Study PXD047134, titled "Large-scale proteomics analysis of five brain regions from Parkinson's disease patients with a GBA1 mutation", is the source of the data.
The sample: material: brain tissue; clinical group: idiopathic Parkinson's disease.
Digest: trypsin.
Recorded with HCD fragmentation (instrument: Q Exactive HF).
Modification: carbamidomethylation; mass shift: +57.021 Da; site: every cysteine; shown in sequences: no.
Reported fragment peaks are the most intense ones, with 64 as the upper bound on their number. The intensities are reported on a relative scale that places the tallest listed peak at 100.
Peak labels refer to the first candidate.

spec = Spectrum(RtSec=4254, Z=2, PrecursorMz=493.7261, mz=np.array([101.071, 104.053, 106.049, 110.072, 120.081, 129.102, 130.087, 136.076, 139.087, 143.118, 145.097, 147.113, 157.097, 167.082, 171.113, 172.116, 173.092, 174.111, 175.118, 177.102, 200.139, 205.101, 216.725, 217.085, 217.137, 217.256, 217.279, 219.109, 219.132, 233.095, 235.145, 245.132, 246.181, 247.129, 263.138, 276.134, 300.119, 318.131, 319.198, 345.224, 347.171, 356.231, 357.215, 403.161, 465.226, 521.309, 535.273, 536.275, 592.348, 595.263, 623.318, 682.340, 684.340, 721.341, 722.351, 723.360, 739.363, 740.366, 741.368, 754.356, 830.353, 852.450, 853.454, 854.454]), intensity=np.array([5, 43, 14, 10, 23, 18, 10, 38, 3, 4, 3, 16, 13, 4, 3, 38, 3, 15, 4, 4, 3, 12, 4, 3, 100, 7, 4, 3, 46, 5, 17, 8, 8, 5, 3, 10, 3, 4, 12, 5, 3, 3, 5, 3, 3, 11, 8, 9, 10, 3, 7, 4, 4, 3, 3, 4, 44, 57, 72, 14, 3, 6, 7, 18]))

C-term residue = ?
It is arginine (R).

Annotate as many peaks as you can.
y1 +R = 175.12 | y3 +GI = 345.22 | y5 +YD = 623.32 | y6 +M = 754.36 | b2 +TM = 233.10 | a2 = 205.10 | Imm-M = 104.05 | Imm-Y = 136.08

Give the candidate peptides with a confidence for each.
TMMYDGIR
Match confidence: fairly confident
Likely also present: MIGFSETAK [z=2] - y1 = 147.11 | b2 = 245.13 | y3 = 319.20 | y5 = 535.27 | y6 = 682.34 | y7 = 739.36 | y8 = 852.45